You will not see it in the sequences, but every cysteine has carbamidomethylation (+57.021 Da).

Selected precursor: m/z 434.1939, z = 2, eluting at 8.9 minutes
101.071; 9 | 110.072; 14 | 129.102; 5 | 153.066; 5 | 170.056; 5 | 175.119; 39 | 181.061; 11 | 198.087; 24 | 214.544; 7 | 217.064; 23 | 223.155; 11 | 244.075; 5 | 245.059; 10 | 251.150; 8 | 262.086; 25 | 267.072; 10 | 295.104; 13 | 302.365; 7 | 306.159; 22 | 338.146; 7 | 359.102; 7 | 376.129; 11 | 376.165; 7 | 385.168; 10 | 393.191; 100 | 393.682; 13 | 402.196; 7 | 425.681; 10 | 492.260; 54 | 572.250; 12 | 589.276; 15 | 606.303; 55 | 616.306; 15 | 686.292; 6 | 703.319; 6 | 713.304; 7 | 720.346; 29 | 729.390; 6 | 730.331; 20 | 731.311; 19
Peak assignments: 175.119: y1 | 306.159: y2 | 393.191: y3 | 492.260: y4 | 606.303: y5 | 720.346: y6 | 262.086: b2 | 376.129: b3 | 376.165: y3-NH3 | 589.276: y5-NH3 | 703.319: y6-NH3 | 198.087: b2-CH4SO | 244.075: b2-H2O | 245.059: b2-NH3 | 359.102: b3-NH3 | 402.196: precursor-CH4SO++ | 425.681: precursor-NH3++
Peptide matches:
  M(ox)NNVSMR 0.99
Modified residues: oxidation on M1
Precursor error: -0.7 ppm
Cleavages seen: 6 of 6
Species: Legionella pneumophila
Stretches of unproven order: none

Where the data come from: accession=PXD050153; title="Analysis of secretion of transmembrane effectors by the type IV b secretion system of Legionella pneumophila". Sample organism: Legionella pneumophila. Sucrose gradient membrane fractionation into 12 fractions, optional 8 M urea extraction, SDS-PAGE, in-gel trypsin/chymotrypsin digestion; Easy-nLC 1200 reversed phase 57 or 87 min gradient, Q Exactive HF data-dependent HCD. The protein sample was treated with trypsin for digestion. Fragmentation = HCD.